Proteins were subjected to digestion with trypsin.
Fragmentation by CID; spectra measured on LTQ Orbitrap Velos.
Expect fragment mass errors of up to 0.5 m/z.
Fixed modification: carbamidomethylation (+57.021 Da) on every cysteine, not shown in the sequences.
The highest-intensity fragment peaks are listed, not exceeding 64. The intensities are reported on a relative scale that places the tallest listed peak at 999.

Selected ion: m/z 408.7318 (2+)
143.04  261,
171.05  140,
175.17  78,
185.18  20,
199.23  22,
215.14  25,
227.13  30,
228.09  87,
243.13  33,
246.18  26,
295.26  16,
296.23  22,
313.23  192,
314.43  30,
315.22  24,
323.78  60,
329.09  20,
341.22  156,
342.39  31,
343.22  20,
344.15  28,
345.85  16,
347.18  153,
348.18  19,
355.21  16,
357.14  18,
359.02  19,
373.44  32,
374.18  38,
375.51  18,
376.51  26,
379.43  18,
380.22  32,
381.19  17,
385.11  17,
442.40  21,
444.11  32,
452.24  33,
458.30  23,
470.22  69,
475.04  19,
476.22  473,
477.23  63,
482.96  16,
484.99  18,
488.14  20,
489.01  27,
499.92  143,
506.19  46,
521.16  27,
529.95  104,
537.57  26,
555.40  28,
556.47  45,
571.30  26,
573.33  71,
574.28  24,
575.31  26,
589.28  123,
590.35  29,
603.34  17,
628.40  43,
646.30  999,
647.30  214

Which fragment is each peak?
y1 = 175.17; y2 = 246.18; y3 = 347.18; y4 = 476.22; y5 = 589.28; y6 = 646.30; b2 = 171.05; b3 = 228.09; b4 = 341.22; b5 = 470.22; y4-18 = 458.30; b5-18 = 452.24; a2 = 143.04; a4 = 313.23; y4 13C = 477.23; y5 13C = 590.35; y6 13C = 647.30

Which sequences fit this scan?
1. GIGLETAR (0.99)

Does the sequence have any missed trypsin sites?
No missed sites.

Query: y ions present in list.
y1, y2, y3, y4, y5 and y6.

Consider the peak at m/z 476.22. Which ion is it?
mz=476.22; ion=y4; description=the last 4 residues (ETAR), charge 1+

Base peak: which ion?
mz=646.30; ion=y6; description=the last 6 residues (GLETAR), charge 1+